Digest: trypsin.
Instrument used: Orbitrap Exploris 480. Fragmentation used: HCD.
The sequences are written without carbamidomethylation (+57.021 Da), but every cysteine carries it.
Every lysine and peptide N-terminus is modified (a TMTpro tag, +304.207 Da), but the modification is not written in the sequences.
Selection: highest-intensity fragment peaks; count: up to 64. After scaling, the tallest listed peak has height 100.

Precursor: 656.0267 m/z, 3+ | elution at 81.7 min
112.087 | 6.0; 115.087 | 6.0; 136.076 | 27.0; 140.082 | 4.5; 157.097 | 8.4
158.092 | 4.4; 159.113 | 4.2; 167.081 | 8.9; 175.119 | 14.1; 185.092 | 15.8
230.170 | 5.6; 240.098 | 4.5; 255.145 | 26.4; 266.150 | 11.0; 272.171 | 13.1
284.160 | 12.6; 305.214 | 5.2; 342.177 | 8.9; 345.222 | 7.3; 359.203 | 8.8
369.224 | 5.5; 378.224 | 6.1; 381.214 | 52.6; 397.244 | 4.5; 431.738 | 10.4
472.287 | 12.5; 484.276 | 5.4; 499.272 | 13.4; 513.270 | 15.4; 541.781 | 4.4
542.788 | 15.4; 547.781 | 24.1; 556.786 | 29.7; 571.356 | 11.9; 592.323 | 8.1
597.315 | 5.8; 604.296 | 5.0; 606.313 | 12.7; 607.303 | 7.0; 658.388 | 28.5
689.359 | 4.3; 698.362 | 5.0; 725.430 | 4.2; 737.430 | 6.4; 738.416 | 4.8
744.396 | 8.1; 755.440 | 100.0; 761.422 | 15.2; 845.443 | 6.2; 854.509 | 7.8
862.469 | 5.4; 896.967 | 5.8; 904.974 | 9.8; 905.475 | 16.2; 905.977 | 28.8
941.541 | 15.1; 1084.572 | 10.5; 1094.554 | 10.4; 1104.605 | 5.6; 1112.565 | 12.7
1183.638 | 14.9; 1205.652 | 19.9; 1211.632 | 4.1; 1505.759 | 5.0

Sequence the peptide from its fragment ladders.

The neutral mass of the precursor (m/z 656.0267, 3+) is 1965.058 Da.

y series read C-terminus first; origin at water plus a proton (19.018):
y1 175.119: +156.101 = R
y2 272.171: +97.052 = P
y3 359.203: +87.032 = S
y4 472.287: +113.084 = L/I
y5 571.356: +99.069 = V
y6 658.388: +87.032 = S
y7 755.440: +97.052 = P
y8 854.509: +99.069 = V
y9 941.541: +87.032 = S
y10 1104.605: +163.064 = Y
y11 1205.652: +101.047 = T
y 1505.759: +300.107 = tentatively H + Y, or N + W, order unknown
How far from the last y ion to MH+? 460.31 = R with the terminal +304.21

Series: b; read from: N-terminus; start: a proton (1.007):
b 761.422: +760.415 = an open gap
b 862.469: +101.047 = T
b 1112.565: +250.096 = tentatively S + Y, order unknown
b 1211.632: +99.067 = V

These steps get as far as R(300.107 Da)TYSVPSVLSPR, leaving the gaps open. Each L may be isoleucine.

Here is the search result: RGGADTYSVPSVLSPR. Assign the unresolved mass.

GGAD weighs 300.107, for the gap of 300.107.
Its calculated mass is 1965.060 Da, and the precursor gives 1965.058.

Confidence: confident
Peak identities: immonium R-NH3 at 112.09; immonium Y at 136.08; int. PS-CO at 157.10; y1-NH3 at 158.09; int. PS-H2O at 167.08; y1 at 175.12; int. PS at 185.09; y2-NH3 at 255.15; int. SVP-H2O at 266.15; y2 at 272.17; int. SVP at 284.16; tag ion at 305.21; y3-NH3 at 342.18; y3 at 359.20; y7 2+ at 378.22; b5 2+ at 381.21; int. PSVL at 397.24; b6 2+ at 431.74; y4 at 472.29; int. PSVLS at 484.28; b7 2+ at 513.27; b8-H2O 2+ at 547.78; b8 2+ at 556.79; y5 at 571.36; b9-H2O 2+ at 597.32; y6 at 658.39; b11-H2O 2+ at 689.36; b11 2+ at 698.36; y7-H2O at 737.43; y7-NH3 at 738.42; b5-NH3 at 744.40; y7 at 755.44; b5 at 761.42; b6-NH3 at 845.44; y8 at 854.51; b6 at 862.47; y9 at 941.54; a8 at 1084.57; b8-H2O at 1094.55; y10 at 1104.61; b8 at 1112.57; a9 at 1183.64; y11 at 1205.65; b9 at 1211.63; y15 at 1505.76